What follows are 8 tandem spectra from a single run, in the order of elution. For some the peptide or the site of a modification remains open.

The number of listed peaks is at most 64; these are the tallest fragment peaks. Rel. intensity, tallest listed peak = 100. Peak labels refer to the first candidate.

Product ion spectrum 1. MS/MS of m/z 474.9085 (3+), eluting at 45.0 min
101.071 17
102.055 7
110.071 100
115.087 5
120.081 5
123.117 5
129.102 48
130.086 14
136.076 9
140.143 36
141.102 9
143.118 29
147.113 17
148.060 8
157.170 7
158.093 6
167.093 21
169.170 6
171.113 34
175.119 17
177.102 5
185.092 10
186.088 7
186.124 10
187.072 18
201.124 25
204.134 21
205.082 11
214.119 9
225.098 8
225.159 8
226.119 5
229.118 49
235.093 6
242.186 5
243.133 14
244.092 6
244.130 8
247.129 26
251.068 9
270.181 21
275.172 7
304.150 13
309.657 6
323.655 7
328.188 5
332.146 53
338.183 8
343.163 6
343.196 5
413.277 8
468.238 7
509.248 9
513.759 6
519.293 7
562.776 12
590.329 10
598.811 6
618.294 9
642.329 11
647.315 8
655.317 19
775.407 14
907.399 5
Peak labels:
  101.07 imm(Q)
  110.07 imm(H)
  129.10 y1-H2O+
  130.09 y1-NH3+
  143.12 a2+
  147.11 y1+
  171.11 b2+
  186.12 y2-H2O+
  204.13 y2+
  275.17 y3+
  338.18 b4-H2O+
  562.78 y11++
  618.29 y12-NH3++
  655.32 y13++
Ranking: {"LGQGVNH[Carbamidomethyl]AADQAGK": "moderate, 65%", "LGQGVNHAAD[Carbamidomethyl]QAGK": "very low, 5%"}

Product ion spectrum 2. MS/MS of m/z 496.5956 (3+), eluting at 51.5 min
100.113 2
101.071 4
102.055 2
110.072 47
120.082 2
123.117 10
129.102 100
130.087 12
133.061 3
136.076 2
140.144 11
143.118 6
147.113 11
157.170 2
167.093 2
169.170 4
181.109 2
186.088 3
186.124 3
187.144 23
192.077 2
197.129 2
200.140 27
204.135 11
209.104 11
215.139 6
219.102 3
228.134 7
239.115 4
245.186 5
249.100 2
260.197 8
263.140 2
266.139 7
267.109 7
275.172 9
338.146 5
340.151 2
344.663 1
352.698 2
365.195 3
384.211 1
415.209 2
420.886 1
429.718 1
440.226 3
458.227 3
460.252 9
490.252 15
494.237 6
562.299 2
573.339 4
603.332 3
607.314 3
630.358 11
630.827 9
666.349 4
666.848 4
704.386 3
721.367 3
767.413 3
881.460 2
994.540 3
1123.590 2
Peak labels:
  101.07 imm(Q)
  102.06 imm(E)
  110.07 imm(H)
  129.10 a1+
  130.09 y1-NH3+
  147.11 y1+
  181.11 internal AH-CO
  186.09 internal GQ
  186.12 y2-H2O+
  200.14 a2+
  204.14 y2+
  209.10 internal AH
  228.13 b2+
  239.12 internal HE-CO
  249.10 internal HE-H2O
  267.11 internal HE
  275.17 y3+
  338.15 internal AHE
  365.20 b3+
  384.21 y8++
  420.89 y12+++
  429.72 b7++
  458.23 b8++
  460.25 y5+
  494.24 b4+
  562.30 y11++
  573.34 y6+
  607.31 b5+
  630.36 y7+
  630.83 y12++
  666.35 y13++
  666.85 y13++ isotope
  721.37 b6+
  767.41 y8+
  881.46 y9+
  994.54 y10+
  1123.59 y11+
Ranking: {"[Carbamidomethyl]-VAHEINHGIGQAGK": "high, 85%"}
Theoretical neutral mass: 1486.7641 Da
Bonds covered: 12 of 13
Taxon: Homo sapiens

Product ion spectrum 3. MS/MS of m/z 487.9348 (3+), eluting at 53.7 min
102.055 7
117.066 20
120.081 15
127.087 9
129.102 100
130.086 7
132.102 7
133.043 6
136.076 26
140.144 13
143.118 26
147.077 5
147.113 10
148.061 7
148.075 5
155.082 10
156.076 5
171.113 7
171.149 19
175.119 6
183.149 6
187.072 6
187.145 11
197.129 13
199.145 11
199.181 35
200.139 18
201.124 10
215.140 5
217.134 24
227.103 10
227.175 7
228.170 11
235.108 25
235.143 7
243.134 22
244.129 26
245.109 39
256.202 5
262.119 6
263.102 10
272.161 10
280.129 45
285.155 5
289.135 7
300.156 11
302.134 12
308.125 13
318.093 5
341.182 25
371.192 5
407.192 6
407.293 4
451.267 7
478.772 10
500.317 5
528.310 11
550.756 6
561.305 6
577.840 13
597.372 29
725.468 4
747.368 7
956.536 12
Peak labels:
  117.07 a1+
  129.10 y1-H2O+
  130.09 y1-NH3+
  133.04 imm(C(cam))
  136.08 imm(Y)
  147.11 y1+
  280.13 a2+
  308.13 b2+
  407.19 b3+
  451.27 internal KPPQ
  478.77 y8++
  500.32 y4+
  528.31 y9++
  577.84 y10++
  597.37 y5+
  725.47 y6+
  956.54 y8+
Ranking: {"[Carbamidomethyl]-SYVVAC[Carbamidomethyl]KPPQKK": "low, 60%"}

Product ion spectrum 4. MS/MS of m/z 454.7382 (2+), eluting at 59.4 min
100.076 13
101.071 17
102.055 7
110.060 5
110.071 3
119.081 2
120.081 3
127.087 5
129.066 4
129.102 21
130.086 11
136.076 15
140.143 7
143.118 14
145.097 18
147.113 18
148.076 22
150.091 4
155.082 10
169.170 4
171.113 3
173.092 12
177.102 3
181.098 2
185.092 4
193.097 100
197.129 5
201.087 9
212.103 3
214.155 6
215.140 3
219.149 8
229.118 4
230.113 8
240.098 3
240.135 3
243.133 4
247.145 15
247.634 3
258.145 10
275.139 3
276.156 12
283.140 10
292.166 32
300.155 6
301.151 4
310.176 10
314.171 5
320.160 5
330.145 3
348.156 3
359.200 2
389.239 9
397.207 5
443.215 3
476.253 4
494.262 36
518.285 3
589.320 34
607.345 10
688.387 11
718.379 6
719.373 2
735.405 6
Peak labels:
  102.06 imm(E)
  129.10 y1-H2O+
  130.09 y1-NH3+
  136.08 imm(Y)
  143.12 internal VA-CO
  147.11 y1+
  171.11 internal VA
  173.09 internal AE-CO
  193.10 a1+
  201.09 internal AE
  215.14 internal EI-CO
  243.13 internal EI
  258.15 y2-H2O+
  276.16 y2+
  292.17 a2+
  300.16 internal VAE
  314.17 internal AEI
  320.16 b2+
  389.24 y3+
  443.22 internal AEIE
  518.29 y4+
  589.32 y5+
  688.39 y6+
Ranking: {"[Carbamidomethyl]-YVAEIEK": "high, 85%"}
Theoretical neutral mass: 907.4651 Da
Bonds covered: 6 of 6
Taxon: Homo sapiens

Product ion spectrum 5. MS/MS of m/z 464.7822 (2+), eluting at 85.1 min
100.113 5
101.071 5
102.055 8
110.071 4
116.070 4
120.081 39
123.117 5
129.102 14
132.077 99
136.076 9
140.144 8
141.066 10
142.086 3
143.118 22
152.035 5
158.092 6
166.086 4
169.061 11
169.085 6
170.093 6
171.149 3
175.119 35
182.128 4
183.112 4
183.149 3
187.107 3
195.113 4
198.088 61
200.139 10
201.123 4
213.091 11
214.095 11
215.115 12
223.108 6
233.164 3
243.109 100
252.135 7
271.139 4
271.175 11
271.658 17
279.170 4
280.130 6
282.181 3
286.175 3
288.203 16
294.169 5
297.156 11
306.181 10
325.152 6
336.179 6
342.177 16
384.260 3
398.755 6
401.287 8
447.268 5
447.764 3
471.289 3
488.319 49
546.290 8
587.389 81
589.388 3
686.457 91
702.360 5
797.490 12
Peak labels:
  101.07 imm(Q)
  158.09 y1-NH3+
  175.12 y1+
  183.11 internal SL-H2O
  187.11 internal VS
  201.12 internal SL
  215.12 a2+
  243.11 b2+
  271.18 y2-NH3+
  286.18 internal VVS
  288.20 y2+
  325.15 b3-NH3+
  342.18 b3+
  384.26 y3-NH3+
  398.76 y7-H2O++
  401.29 y3+
  471.29 y4-NH3+
  488.32 y4+
  587.39 y5+
  686.46 y6+
  797.49 y7-NH3+
Ranking: {"[Carbamidomethyl]-GQVVSLIR": "moderate, 75%"}

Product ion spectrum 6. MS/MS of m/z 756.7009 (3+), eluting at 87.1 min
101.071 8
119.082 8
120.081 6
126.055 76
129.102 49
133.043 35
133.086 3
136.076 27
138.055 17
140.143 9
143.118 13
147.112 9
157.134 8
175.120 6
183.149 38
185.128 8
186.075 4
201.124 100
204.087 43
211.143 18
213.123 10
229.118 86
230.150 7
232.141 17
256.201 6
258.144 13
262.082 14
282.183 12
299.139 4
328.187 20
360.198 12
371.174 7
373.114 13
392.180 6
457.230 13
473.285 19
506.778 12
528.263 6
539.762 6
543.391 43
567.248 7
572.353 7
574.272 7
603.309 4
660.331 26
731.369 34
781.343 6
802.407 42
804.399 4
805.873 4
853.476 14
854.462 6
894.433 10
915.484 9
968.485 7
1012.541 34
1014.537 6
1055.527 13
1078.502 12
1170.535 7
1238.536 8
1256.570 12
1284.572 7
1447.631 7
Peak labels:
  101.07 imm(Q)
  129.10 y1-H2O+
  133.04 imm(C(cam))
  147.11 y1+
  201.12 b2+
  230.15 a3+
  258.14 b3+
  282.18 internal PLA
  328.19 internal VDL
  371.17 internal C[Carbamidomethyl]PL
  506.78 y10++
  539.76 b10-H2O++
  567.25 b5+
  603.31 y5+
  660.33 y6+
  731.37 y7+
  781.34 b7+
  802.41 y8+
  894.43 b8+
  915.48 y9+
  1012.54 y10+
  1078.50 b10-H2O+
  1238.54 b11-H2O+
  1256.57 b11+
Ranking: {"VTGDH[Carbamidomethyl]VDLTTC[Carbamidomethyl]PLAAGAQQEK": "very low, 35%", "[Carbamidomethyl]-VTGDHVDLTTC[Carbamidomethyl]PLAAGAQQEK": "very low, 35%"}

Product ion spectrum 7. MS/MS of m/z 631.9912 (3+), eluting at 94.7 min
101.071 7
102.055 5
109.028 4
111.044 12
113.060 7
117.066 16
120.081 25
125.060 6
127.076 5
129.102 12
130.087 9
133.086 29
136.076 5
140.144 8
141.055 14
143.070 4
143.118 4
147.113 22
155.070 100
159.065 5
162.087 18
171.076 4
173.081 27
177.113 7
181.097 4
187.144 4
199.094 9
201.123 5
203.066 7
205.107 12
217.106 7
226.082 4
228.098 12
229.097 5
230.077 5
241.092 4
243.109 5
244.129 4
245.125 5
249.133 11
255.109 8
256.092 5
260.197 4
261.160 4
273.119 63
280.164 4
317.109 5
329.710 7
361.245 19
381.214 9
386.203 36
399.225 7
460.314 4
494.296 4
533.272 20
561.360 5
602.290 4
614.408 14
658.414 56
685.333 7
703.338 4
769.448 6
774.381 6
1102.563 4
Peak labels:
  101.07 imm(Q)
  117.07 a1+
  120.08 imm(F)
  129.10 y1-H2O+
  130.09 y1-NH3+
  147.11 y1+
  201.12 internal TV
  203.07 internal SD
  230.08 internal DN
  243.11 internal NQ
  245.13 a2+
  255.11 b2-H2O+
  256.09 b2-NH3+
  260.20 y2+
  261.16 internal IF
  273.12 b2+
  317.11 internal SDN
  329.71 y6++
  361.25 y3+
  386.20 b3+
  399.23 internal PTVT
  460.31 y4+
  533.27 b4+
  561.36 y5+
  602.29 b5-H2O+
  658.41 y6+
  703.34 b6-H2O+
  769.45 y7-NH3+
  774.38 b7-H2O+
Ranking: {"[Carbamidomethyl]-SQIFSTASDNQPTVTIK": "moderate, 75%"}

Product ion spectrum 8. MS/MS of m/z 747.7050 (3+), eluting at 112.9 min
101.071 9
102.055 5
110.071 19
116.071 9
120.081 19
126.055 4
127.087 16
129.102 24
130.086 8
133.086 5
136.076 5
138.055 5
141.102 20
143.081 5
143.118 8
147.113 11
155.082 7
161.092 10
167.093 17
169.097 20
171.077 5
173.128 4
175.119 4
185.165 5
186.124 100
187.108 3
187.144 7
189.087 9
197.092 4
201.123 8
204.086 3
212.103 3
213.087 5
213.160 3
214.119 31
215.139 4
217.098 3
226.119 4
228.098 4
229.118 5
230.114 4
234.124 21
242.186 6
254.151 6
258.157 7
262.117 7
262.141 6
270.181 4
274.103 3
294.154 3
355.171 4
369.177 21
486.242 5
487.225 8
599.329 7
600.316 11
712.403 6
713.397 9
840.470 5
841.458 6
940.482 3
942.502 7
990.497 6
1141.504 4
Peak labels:
  101.07 imm(Q)
  102.06 imm(E)
  110.07 imm(H)
  120.08 imm(F)
  129.10 y1-H2O+
  130.09 y1-NH3+
  136.08 imm(Y)
  147.11 y1+
  234.12 a2+
  262.12 b2+
  262.14 y2+
  990.50 b17++
Ranking: {"NFTEVHPDYGSH[Carbamidomethyl]IQALLDK": "very low, 15%", "NFTEVH[Carbamidomethyl]PDYGSHIQALLDK": "very low, 15%"}

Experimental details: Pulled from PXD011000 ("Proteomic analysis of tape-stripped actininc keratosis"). The sample was obtained from Homo sapiens. The study evaluates tape stripping of the stratum corneum as a non-invasive way to profile the skin proteome in actinic keratosis. Tape strips from lesional and normal skin of five patients were analysed by label-free LC-MS/MS, each in two technical replicate injections. Conditions of this sample: material: skin stratum corneum (tape strip); clinical group: normal skin. Enzymatic digestion was performed using trypsin. These are HCD spectra acquired on Q Exactive.